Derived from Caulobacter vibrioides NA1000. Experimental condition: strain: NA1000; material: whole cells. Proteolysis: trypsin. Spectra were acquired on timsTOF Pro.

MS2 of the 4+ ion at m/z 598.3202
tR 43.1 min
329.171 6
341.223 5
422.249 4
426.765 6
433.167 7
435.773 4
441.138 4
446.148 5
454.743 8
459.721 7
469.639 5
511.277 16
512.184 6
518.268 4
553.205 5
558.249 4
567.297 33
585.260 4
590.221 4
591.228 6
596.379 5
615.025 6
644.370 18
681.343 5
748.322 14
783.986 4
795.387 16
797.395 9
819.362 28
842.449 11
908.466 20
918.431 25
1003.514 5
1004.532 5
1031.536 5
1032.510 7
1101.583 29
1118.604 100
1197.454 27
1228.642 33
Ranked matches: {"DRFEEAAVLLQPLLNNPHASR": "very strong, 99%"}
Precursor mass error: +0.6 ppm
Bond coverage: 10 of 20
Neutral mass: 2389.252 Da
Matched peaks:
567.30,y5
681.34,y6
795.39,y7
908.47,y8
454.74,y8++
511.28,y9++
1118.60,y10
748.32,b6
819.36,b7
918.43,b8
459.72,b8++
1031.54,b9
1004.53,y9-NH3
1101.58,y10-NH3
1228.64,y11-H2O
1003.51,a9